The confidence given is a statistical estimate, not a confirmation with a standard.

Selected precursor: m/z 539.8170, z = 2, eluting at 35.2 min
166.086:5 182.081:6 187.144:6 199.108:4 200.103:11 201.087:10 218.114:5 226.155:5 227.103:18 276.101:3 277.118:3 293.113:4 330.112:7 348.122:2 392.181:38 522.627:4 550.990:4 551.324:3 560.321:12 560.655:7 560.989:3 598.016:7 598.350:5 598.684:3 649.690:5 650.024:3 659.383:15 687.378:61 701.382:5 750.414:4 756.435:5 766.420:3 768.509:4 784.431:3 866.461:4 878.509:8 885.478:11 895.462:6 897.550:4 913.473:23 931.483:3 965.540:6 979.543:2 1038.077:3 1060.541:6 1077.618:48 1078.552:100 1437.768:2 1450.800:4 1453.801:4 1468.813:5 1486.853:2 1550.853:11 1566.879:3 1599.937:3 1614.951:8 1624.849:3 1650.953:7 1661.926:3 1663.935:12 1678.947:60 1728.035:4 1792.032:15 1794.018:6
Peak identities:
182.081	y1
750.414	y6
878.509	y7
965.540	y8
768.509	b7
897.550	b8
293.113	y2-H2O
392.181	y3-H2O
Likeliest peptide: LSKARIVEY
Match confidence: strong, 90%
Modified residues: none
Error: +1.1 ppm
Explained intensity: 11%
Taxon: Homo sapiens
Neutral mass: 1077.619 Da

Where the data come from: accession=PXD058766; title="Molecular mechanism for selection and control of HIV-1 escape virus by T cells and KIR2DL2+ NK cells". Species in the dataset: Homo sapiens and Human immunodeficiency virus 1. Sample conditions: strain: CD4.221-C*12:02; material: B lymphoblastoid cells; treatment: HIV-1 NL4-3 PolV472A infection; genotype: virus Pol V472A mutant; time: 3 days post infection; extract: HLA class I peptides (W6/32 immunoprecipitation); fraction: odd fraction pool. Measurement was carried out with no protease digestion. Note that the instrument was Q Exactive HF.